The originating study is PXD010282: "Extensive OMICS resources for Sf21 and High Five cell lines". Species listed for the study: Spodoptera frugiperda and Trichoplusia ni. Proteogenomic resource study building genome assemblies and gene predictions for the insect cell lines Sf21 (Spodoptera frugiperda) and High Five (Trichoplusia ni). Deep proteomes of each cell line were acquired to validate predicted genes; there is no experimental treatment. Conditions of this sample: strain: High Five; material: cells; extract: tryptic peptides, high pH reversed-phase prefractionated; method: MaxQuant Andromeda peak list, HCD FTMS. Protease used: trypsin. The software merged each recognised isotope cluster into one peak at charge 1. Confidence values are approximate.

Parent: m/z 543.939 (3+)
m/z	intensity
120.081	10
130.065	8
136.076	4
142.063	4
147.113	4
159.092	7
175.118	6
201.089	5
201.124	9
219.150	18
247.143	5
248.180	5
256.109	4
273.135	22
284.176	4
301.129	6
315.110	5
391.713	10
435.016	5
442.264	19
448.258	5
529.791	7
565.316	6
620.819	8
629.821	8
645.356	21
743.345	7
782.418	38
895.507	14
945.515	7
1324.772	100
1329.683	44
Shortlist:
1) NWAEAYLHDLIER (0.99)
PTMs: none | Chemical formula: C74H108N20O22 | Monoisotopic mass: 1628.7947 Da | Share of listed intensity explained: 48% | Bond coverage: 7 of 12 | Source protein: Uncharacterized protein LOC113503217 isoform X2 (LOC113503217, A0A7E5WJN7) | Position in protein: 644-656 | Protein's organism: Trichoplusia ni | Measured neutral mass: 1628.795 Da
Peak identities:
| m/z | ion |
|---|---|
| 175.118 | y1 |
| 645.356 | y5 |
| 782.418 | y6 |
| 391.713 | y6++ |
| 895.507 | y7 |
| 448.258 | y7++ |
| 529.791 | y8++ |
| 629.821 | y10++ |
| 1329.683 | y11 |
| 301.129 | b2 |
| 620.819 | y10-H2O++ |
| 273.135 | a2 |
| 201.089 | int. AE |
| 136.076 | Y immonium |
| 159.092 | W immonium |